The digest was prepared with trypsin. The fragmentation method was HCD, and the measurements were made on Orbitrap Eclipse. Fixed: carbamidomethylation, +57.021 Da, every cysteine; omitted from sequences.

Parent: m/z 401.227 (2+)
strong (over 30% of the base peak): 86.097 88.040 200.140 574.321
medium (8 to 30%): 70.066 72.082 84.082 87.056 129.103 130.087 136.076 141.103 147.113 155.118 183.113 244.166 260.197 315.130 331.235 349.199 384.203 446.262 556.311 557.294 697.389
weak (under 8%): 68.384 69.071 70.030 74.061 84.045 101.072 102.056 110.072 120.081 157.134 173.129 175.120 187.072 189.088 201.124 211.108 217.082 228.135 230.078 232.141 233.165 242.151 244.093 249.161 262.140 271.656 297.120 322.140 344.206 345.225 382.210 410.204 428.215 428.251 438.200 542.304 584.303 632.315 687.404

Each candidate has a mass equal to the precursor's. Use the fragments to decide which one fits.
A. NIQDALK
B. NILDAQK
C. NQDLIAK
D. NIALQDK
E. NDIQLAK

A
Compare the matched b and y ions: 8 for A, 5 for B, 5 for C, 6 for D and 6 for E.

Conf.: 99%
Annotation:
84.045: Q-NH3 immonium
84.082: K-NH3 immonium
86.097: L/I immonium
87.056: a1
88.040: D immonium
101.072: Q immonium
129.103: y1-H2O
130.087: y1-NH3
147.113: y1
187.072: internal DA
200.140: a2
211.108: b2-NH3
228.135: b2
242.151: internal IQ
244.093: internal QD
260.197: y2
315.130: internal QDA
331.235: y3
344.206: y6++
428.215: internal IQDA
428.251: y4-H2O
446.262: y4
556.311: y5-H2O
557.294: y5-NH3
574.321: y5
687.404: y6